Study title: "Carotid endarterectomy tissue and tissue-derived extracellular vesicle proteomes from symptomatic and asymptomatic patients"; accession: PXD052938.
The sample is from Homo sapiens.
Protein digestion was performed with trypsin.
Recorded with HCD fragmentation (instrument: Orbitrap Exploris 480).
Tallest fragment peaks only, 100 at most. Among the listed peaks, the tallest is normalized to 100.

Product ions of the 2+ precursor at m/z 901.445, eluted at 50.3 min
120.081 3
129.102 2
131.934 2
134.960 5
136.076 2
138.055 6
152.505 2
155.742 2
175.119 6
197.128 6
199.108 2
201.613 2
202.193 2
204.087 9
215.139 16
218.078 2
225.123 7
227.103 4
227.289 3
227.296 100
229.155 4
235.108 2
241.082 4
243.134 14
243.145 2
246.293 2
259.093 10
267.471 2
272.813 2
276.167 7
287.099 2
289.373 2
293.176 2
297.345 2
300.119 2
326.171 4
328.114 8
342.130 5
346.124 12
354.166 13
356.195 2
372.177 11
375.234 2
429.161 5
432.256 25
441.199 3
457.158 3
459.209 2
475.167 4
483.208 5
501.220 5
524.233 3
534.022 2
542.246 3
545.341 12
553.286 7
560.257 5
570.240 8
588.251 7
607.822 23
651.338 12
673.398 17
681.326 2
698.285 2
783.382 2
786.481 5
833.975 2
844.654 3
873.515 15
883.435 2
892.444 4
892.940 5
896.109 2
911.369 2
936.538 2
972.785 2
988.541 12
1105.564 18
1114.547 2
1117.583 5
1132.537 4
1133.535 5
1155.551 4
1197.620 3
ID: ELEESPEDSIQLGVTR 99%
Monoisotopic mass: 1800.8741 Da; Intensity explained: 54%; Bond coverage: 14 of 15; From protein: Calcitonin gene-related peptide type 1 receptor (CALCRL, Q16602); Protein positions: 23-38; Measured neutral mass: 1800.875 Da; Peptide ends: one end was not made by the enzyme
Fragment matches:
- y1, 175.119
- y2, 276.167
- y3, 375.234
- y4, 432.256
- y5, 545.341
- y6, 673.398
- y7, 786.481
- y8, 873.515
- y9, 988.541
- y10, 1117.583
- y11(2+), 607.822
- y12(2+), 651.338
- b2, 243.134
- b3, 372.177
- b4, 501.220
- b5, 588.251
- y11-NH3, 1197.620
- b2-H2O, 225.123
- b3-H2O, 354.166
- b4-H2O, 483.208
- b5-H2O, 570.240
- b8-H2O, 911.369
- a2, 215.139
- a5, 560.257
- p-H2O(2+), 892.444
- internal PE-CO, 199.108
- internal PE, 227.103
- internal EE-H2O, 241.082
- internal EE, 259.093
- internal EES-H2O, 328.114
- internal PED, 342.130
- internal EES, 346.124
- internal SPED, 429.161
- internal LEES, 459.209
- internal PEDSI, 542.246
- p-H2O(2+)+i, 892.940